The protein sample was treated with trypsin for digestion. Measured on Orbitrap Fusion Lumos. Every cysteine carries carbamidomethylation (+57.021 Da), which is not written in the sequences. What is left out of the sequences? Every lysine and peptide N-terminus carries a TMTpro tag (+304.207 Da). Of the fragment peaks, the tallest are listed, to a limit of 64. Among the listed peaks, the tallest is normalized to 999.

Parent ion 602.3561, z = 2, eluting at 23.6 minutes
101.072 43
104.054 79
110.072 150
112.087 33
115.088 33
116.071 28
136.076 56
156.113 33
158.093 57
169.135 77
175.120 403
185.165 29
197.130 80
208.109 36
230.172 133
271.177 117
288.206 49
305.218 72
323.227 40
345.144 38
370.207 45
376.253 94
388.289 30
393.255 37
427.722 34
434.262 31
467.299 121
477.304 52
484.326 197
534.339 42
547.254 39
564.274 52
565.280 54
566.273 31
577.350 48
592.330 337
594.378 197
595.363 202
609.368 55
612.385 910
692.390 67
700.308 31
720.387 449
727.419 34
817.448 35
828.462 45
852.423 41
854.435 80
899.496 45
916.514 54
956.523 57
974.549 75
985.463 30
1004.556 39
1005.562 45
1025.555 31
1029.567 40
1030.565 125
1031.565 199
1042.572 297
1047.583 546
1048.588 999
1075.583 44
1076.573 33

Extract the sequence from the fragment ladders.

Precursor m/z 602.3561, charge 2+, neutral mass 1202.698 Da.

y ions in order from the C-terminus, measured from water plus a proton (19.018):
y1 175.120: +156.102 = R
y2 288.206: +113.086 = L/I
y4 484.326: +196.120 = a gap that fits P + V (order open)
y5 612.385: +128.059 = Q
y6 727.419: +115.034 = D
y7 828.462: +101.043 = T
Gap between the last y ion and the whole peptide (MH+): 375.24 = A with the terminal +304.21

We read the b series from the N-terminus, starting from a proton (1.007):
b1 376.253: +375.246 = A with the terminal +304.21
b2 477.304: +101.051 = T
b3 592.330: +115.026 = D
b4 720.387: +128.057 = Q
b5 817.448: +97.061 = P
b6 916.514: +99.066 = V
End of the b ladder to MH+ - H2O: 269.18 = a gap that fits L/I + R (order open)

Spectrum assigned to ATDQPVIR (calc. 1202.694 Da). Note that the steps do not separate L from I.

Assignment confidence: 0.99
Ions assigned:
imm(Q)	101.072
imm(R-NH3)	112.087
y1-NH3	158.093
int PV-CO	169.135
y1	175.120
int PV	197.130
y2-NH3	271.177
y2	288.206
tag ion	305.218
int TDQ	345.144
b1	376.253
y4-NH3	467.299
b2	477.304
y4	484.326
b3	592.330
y5-NH3	595.363
y5	612.385
a4	692.390
b4	720.387
y6	727.419
b5	817.448
y7	828.462
b6-NH3	899.496
b6	916.514